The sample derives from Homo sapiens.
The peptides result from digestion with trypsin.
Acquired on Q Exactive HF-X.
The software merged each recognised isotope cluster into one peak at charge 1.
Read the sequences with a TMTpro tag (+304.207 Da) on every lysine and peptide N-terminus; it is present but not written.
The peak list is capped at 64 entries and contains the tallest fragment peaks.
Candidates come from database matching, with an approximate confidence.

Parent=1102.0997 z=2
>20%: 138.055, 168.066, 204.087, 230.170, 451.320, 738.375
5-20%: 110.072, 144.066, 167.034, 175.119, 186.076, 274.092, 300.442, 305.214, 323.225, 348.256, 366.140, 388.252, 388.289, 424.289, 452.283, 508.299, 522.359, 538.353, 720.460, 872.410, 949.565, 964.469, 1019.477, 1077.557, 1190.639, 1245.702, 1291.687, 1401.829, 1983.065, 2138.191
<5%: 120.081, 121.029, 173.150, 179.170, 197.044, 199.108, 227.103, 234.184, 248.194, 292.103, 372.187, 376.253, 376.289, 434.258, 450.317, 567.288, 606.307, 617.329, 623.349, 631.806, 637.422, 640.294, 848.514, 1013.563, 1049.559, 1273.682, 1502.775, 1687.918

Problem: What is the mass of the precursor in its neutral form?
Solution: From (m/z − 1.00728) × 2 we get 2202.185 Da.

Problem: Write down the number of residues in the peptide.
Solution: The peptide has 15 residues.

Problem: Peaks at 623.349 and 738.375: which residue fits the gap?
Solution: Observed difference: 115.026. Matching residue: asparagine (N) with deamidation. Residue mass: 115.027.

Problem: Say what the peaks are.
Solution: 738.38 [b5], 451.32 [y1], 305.21 [cleaved tag], 538.35 [y2], 1401.83 [y10-CH4SO], 452.28 [b1], 964.47 [b7], 1077.56 [b8], 720.46 [y4-CH4SO], 1190.64 [b9], 949.57 [y6-CH4SO], 424.29 [a1], 1291.69 [b10], 637.42 [y3], 1502.78 [b12-CH4SO], 848.51 [y5-CH4SO], 1273.68 [b10-H2O], 1049.56 [a8], 1687.92 [y14-CH4SO], 623.35 [b4], 120.08 [imm. F], 1013.56 [y6]

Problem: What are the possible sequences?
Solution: FGGGN[Deamidated]PELLTQM[Oxidation]VSK, probability 0.99